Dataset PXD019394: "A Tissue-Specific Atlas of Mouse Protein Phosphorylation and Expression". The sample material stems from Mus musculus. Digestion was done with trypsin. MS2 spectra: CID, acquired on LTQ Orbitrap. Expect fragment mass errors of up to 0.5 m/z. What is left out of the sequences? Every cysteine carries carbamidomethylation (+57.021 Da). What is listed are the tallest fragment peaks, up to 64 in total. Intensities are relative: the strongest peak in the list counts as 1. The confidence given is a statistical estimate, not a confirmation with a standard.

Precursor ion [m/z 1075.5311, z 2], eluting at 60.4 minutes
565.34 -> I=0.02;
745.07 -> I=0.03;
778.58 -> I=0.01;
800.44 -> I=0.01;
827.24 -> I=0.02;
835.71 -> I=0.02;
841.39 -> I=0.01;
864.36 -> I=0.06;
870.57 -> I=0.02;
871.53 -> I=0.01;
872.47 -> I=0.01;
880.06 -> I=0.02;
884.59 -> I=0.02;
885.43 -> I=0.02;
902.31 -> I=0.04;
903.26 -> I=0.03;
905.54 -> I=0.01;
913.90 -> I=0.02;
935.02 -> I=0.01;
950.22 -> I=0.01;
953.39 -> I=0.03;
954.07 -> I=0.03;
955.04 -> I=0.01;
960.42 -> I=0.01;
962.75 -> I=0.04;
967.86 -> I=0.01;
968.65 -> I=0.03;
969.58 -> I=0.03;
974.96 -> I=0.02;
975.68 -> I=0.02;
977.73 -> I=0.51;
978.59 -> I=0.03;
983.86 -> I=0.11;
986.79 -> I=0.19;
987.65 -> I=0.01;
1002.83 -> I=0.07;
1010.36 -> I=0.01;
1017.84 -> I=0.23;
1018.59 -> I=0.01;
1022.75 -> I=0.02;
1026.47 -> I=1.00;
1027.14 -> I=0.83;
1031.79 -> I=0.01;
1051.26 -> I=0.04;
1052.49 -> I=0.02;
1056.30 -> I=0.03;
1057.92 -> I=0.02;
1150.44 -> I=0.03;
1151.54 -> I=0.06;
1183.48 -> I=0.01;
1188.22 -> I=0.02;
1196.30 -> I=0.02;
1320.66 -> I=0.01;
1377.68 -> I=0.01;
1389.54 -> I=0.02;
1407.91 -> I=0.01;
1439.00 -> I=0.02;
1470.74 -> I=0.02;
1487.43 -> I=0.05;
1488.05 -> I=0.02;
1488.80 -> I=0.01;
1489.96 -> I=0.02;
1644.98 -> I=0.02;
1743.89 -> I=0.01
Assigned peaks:
* 902.31 = y8
* 1487.43 = y13
* 969.58 = y17²⁺
* 1051.26 = y9-H2O
* 1389.54 = y13-H3PO4
* 565.34 = b6-H3PO4
* 1150.44 = b11-H3PO4
* 953.39 = b18-H3PO4²⁺
* 1026.47 = precursor-H3PO4²⁺
* 903.26 = y8 13C
Interpretation: LVIGS[Phospho]LPAHLS[Phospho]PHLFGGFK, high, 99%
Formula: C96H150N24O28P2
Theoretical neutral mass: 2149.0527 Da
Error: -2.3 ppm
Intensity explained: 31%
Protein: E3 ubiquitin-protein ligase ZNRF2 (Znrf2, Q71FD5)
Precursor neutral mass: 2149.048 Da
Residues whose order the peaks leave open: L1-V2, I3-L6, P7-S11, P12-K19